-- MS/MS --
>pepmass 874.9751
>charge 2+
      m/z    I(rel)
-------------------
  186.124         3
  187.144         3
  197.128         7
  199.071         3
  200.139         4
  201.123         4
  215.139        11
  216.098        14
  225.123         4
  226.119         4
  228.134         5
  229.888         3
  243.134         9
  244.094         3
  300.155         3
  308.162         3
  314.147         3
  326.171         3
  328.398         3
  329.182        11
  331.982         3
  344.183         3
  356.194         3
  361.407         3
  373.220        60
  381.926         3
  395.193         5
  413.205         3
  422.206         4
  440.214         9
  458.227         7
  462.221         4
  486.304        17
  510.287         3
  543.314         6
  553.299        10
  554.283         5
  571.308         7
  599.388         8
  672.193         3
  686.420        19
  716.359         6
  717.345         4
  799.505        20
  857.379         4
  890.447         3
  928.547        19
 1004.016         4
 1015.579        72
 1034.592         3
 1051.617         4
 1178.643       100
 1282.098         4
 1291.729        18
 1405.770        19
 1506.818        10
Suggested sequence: ELTNLYSELSLIPTR (prob. 0.99)
PTMs: none; Explained intensity: 85%; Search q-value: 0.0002; Protein match: Glycerophosphocholine phosphodiesterase GDE1 (GDE1, Q02979); Residues: 286-300; Stretches of unproven order: E1-L2, P13-R15
Fragment matches: int NL-CO 200.139; int LS 201.123; a2 215.139; int TN 216.098; b2-H2O 225.123; int NL 228.134; b2 243.134; b3-H2O 326.171; int LTN 329.182; b3 344.183; y3-NH3 356.194; y3 373.220; b4-H2O 440.214; b4 458.227; y4 486.304; a5 543.314; b5-H2O 553.299; b5-NH3 554.283; b5 571.308; y5 599.388; y6 686.420; b6-H2O 716.359; b6-NH3 717.345; y7 799.505; y8 928.547; y9 1015.579; y10 1178.643; y11 1291.729; y12 1405.770; y13 1506.818

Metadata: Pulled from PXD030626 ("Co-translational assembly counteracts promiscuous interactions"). Sample source (organism): Saccharomyces cerevisiae. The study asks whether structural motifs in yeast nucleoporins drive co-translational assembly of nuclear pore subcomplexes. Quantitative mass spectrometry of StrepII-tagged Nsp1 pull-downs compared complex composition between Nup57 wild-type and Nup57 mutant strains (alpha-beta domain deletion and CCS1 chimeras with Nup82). Proteins were digested with trypsin. Spectra were acquired on Orbitrap Fusion Lumos. Fragment m/z values are singly charged equivalents where a charge could be assigned, and as recorded otherwise.